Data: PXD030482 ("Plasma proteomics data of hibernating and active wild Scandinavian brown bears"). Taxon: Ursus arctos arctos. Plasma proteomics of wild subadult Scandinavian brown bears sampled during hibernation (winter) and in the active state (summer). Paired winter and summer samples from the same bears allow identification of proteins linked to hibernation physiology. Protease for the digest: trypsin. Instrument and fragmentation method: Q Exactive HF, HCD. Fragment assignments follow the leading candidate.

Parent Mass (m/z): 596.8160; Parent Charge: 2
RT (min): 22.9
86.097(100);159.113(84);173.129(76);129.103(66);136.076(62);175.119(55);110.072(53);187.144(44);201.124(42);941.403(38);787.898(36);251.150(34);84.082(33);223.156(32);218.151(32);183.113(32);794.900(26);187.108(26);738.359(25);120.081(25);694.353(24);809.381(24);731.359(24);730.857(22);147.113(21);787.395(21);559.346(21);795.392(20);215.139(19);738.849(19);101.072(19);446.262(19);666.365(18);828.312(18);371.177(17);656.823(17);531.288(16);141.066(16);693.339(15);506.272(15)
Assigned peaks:
y1	147.113
y2	218.151
y4	446.262
y5	559.346
b2	187.108
y1-H2O	129.103
y2-NH3	201.124
a2	159.113
Imm-K-NH3	84.082
Imm-L/I	86.097
Putative peptide: SVSNM[Oxidation]VIIDAK (0.99)
Matched intensity: 34%
Cleavages seen: 5 of 10
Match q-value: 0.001